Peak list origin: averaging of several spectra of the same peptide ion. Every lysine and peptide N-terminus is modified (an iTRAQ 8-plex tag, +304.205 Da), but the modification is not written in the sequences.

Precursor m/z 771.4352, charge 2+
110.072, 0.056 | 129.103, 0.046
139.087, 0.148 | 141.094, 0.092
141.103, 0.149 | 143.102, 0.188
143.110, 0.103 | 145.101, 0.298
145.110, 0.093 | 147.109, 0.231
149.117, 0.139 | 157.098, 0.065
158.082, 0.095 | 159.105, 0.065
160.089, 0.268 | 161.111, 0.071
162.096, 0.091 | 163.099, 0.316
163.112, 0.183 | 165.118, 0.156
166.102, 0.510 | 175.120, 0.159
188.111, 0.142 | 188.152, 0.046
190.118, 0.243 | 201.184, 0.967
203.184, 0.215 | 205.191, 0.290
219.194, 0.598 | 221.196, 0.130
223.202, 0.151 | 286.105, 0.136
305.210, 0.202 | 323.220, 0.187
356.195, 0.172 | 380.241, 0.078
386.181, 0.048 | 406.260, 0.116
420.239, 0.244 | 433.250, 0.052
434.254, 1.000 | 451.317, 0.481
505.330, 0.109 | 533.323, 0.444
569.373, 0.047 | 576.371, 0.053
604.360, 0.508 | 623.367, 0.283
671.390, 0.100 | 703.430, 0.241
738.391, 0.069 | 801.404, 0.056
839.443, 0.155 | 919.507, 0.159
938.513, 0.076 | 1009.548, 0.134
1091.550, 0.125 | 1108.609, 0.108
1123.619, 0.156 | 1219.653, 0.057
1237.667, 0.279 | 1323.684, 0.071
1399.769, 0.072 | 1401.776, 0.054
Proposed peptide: EVAVTDGDK (confidence 0.99)
Mods: only the fixed ones
From protein: L-arabinose isomerase (araA, P08202)
Annotated peaks:
110.072, 0.056 n/a | 129.103, 0.046 n/a
139.087, 0.148 n/a | 141.094, 0.092 n/a
141.103, 0.149 n/a | 143.102, 0.188 n/a
143.110, 0.103 n/a | 145.101, 0.298 n/a
145.110, 0.093 n/a | 147.109, 0.231 n/a
149.117, 0.139 n/a | 157.098, 0.065 n/a
158.082, 0.095 n/a | 159.105, 0.065 n/a
160.089, 0.268 n/a | 161.111, 0.071 n/a
162.096, 0.091 n/a | 163.099, 0.316 n/a
163.112, 0.183 n/a | 165.118, 0.156 n/a
166.102, 0.510 n/a | 175.120, 0.159 n/a
188.111, 0.142 n/a | 188.152, 0.046 n/a
190.118, 0.243 n/a | 201.184, 0.967 n/a
203.184, 0.215 n/a | 205.191, 0.290 n/a
219.194, 0.598 n/a | 221.196, 0.130 n/a
223.202, 0.151 n/a | 286.105, 0.136 n/a
305.210, 0.202 whole tag | 323.220, 0.187 n/a
356.195, 0.172 n/a | 380.241, 0.078 n/a
386.181, 0.048 n/a | 406.260, 0.116 a1
420.239, 0.244 n/a | 433.250, 0.052 n/a
434.254, 1.000 b1 | 451.317, 0.481 y1
505.330, 0.109 a2 | 533.323, 0.444 b2
569.373, 0.047 n/a | 576.371, 0.053 a3
604.360, 0.508 b3 | 623.367, 0.283 y3
671.390, 0.100 n/a | 703.430, 0.241 b4
738.391, 0.069 y4 | 801.404, 0.056 n/a
839.443, 0.155 y5 | 919.507, 0.159 b6
938.513, 0.076 y6 | 1009.548, 0.134 y7
1091.550, 0.125 b8 | 1108.609, 0.108 y8
1123.619, 0.156 n/a | 1219.653, 0.057 n/a
1237.667, 0.279 n/a | 1323.684, 0.071 n/a
1399.769, 0.072 n/a | 1401.776, 0.054 n/a

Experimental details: Organism(s): Escherichia coli. Fragmentation | HCD.